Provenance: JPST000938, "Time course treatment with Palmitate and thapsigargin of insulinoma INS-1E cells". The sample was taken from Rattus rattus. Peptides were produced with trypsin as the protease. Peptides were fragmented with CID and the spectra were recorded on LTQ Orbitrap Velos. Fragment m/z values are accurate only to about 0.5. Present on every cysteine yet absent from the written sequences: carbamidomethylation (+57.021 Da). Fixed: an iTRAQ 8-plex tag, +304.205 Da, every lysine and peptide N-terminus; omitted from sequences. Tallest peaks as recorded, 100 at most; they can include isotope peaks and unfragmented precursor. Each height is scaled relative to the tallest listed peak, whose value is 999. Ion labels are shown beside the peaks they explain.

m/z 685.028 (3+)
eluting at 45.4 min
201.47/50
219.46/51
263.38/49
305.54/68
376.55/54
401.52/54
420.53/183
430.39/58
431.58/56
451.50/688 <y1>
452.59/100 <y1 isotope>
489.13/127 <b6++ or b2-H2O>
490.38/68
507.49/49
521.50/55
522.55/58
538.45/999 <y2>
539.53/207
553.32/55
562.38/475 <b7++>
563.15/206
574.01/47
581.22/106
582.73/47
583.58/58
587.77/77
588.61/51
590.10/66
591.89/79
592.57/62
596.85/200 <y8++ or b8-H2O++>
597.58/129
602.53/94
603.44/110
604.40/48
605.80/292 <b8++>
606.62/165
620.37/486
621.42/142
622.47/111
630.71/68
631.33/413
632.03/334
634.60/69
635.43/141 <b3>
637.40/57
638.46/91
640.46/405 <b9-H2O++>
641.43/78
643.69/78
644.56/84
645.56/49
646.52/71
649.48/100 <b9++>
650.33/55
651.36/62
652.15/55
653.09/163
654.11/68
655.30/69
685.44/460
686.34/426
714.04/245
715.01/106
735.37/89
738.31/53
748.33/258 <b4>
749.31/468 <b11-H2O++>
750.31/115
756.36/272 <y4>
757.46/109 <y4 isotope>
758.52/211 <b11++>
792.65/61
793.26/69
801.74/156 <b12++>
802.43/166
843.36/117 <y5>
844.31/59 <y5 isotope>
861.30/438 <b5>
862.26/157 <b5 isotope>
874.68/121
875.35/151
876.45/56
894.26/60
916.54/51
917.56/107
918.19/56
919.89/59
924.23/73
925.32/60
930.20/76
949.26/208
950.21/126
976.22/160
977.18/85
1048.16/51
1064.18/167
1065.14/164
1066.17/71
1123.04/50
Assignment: SDQLLDM[+15.9949]SSAFSK, confident, 99%
Molecular formula: C74[13C]14H145N21[15N]2O30S; Share of listed intensity explained: 40%; Backbone bonds with an ion: 8 of 12; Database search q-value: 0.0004; From protein: Vesicle-associated membrane protein 5 (Vamp5, Q9Z2J5); Precursor neutral mass: 2052.062 Da